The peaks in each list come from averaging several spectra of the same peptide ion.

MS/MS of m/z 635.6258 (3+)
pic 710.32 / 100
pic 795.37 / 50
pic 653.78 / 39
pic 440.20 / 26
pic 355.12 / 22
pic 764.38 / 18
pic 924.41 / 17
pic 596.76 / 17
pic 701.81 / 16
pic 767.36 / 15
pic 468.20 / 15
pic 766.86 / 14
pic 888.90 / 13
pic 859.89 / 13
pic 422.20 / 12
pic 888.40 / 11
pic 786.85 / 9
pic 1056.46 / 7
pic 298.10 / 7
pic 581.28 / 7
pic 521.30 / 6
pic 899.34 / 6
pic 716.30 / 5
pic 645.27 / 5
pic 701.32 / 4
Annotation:
  521.30 y4
  764.38 y7
  924.41 y8
  596.76 y10^2
  653.78 y11^2
  710.32 y12^2
  766.86 y13^2
  795.37 y14^2
  859.89 y15^2
  888.40 y16^2
  645.27 y11-NH3^2
  701.32 y12-H2O^2
  701.81 y12-NH3^2
  786.85 y14-NH3^2
  298.10 b3-H2O
  355.12 b4-H2O
  468.20 b5-H2O
  581.28 b6-H2O
  767.36 y13^2 13C
  888.90 y16^2 13C
ID: EGEGILNHMC[Carbamidomethyl]GADFVQK
Est. probability: 0.99
Modifications: carbamidomethylation on C10
Calculated monoisotopic mass: 1903.8557 Da
Bonds covered: 10 of 16
Order taken from the database: H8-M9, G11-D13, F14-K17

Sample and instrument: The sample was obtained from Zea mays. Note that fragmentation was by CID.